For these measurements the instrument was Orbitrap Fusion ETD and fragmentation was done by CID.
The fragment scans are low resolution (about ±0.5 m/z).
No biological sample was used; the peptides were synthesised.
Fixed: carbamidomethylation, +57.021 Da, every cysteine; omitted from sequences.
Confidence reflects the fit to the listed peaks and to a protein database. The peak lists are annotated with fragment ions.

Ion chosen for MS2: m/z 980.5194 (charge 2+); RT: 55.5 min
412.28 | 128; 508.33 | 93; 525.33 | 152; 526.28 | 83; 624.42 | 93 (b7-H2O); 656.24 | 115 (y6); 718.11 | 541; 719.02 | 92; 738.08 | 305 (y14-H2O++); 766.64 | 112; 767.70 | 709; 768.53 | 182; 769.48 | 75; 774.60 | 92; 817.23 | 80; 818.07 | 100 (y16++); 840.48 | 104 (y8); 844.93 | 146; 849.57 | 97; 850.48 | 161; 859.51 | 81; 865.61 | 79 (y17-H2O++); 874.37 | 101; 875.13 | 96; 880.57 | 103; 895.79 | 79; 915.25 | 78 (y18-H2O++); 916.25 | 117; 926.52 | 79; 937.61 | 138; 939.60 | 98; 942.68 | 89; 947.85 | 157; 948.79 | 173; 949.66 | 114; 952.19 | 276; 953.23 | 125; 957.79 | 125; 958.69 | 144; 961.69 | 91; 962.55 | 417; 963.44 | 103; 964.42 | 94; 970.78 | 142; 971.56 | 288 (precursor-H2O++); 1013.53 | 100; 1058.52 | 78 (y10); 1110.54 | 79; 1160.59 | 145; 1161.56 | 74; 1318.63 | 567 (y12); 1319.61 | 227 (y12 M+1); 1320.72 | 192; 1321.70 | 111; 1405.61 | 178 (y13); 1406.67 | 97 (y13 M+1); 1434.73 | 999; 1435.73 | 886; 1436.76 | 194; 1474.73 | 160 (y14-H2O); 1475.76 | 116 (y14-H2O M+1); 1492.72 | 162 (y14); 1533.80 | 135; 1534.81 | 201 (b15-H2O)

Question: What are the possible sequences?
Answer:
  LVLAASSPYFAALFTGGM(ox)K - almost certain